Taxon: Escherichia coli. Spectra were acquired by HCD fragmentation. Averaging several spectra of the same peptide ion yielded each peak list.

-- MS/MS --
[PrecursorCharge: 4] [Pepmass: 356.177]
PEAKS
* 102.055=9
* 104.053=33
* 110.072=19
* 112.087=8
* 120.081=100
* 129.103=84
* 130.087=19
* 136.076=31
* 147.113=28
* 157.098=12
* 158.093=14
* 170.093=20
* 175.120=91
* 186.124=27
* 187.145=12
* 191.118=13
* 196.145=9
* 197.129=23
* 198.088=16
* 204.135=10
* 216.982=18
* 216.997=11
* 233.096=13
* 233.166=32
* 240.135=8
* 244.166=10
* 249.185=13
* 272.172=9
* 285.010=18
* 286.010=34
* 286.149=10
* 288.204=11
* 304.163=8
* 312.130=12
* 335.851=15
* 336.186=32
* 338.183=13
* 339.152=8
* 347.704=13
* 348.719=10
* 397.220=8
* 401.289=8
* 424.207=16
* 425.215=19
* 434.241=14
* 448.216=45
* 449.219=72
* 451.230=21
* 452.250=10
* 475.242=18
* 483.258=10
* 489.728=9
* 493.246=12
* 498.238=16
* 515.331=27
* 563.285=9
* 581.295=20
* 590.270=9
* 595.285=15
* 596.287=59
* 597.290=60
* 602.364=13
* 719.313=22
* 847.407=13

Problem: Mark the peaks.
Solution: 102.055 is immonium E, 104.053 is immonium M, 110.072 is immonium H, 112.087 is immonium R-NH3, 136.076 is immonium Y, 158.093 is y1-NH3, 175.120 is y1, 338.183 is y2, 424.207 is y6++, 475.242 is y3, 489.728 is y7++, 590.270 is y4, 719.313 is y5, 847.407 is y6

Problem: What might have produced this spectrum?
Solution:
- QLTTMKEDHYR [99%]

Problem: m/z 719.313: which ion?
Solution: The ion y5 accounts for m/z 719.313: the last 5 residues (EDHYR), charge 1+.

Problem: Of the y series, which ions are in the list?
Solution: y1, y2, y3, y4, y5, y6 and y7.